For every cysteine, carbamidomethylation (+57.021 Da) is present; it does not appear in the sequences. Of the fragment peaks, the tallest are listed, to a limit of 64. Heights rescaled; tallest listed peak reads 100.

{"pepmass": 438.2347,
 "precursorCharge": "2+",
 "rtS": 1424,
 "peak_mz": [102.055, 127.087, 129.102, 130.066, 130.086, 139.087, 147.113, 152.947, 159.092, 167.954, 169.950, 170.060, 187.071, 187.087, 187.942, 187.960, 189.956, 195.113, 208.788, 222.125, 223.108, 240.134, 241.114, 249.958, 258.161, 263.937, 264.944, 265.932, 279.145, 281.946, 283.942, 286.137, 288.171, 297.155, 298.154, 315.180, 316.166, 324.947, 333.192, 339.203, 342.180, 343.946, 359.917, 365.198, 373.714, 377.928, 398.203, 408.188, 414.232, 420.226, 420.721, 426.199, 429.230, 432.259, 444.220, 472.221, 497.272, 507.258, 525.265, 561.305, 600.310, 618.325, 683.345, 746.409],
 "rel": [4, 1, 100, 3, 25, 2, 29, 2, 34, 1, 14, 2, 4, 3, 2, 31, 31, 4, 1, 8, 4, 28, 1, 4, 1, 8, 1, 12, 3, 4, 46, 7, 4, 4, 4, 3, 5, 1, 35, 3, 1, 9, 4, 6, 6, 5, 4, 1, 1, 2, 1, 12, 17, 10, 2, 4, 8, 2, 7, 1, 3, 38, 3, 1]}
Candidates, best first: {"EKGEVWK": "near certain"}
Modified residues: none; Monoisotopic mass: 874.4549 Da; Precursor error: -0.0 ppm; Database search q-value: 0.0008; Protein: Low-density lipoprotein receptor-related protein 2 (LRP2, P98164)
Marked peaks: 147.113 (y1) | 333.192 (y2) | 432.259 (y3) | 561.305 (y4) | 618.325 (y5) | 373.714 (y6²⁺) | 129.102 (y1-H2O) | 130.086 (y1-NH3) | 315.180 (y2-H2O) | 316.166 (y2-NH3) | 600.310 (y5-H2O) | 365.198 (y6-NH3²⁺) | 240.134 (b2-H2O) | 297.155 (b3-H2O) | 426.199 (b4-H2O) | 525.265 (b5-H2O) | 102.055 (a1) | 429.230 (parent-H2O²⁺) | 187.071 (internal GE) | 286.137 (internal GEV) | 414.232 (internal KGEV) | 472.221 (internal GEVW) | 159.092 (imm(W))

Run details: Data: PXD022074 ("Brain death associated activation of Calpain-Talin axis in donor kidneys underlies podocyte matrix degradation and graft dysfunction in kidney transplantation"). Material from Homo sapiens was analysed. Sample conditions: run type: fraction series; material: kidney cortex biopsy, pooled; fraction: gel slice 02. Protein digestion was performed with trypsin. MS instrument: Q Exactive HF.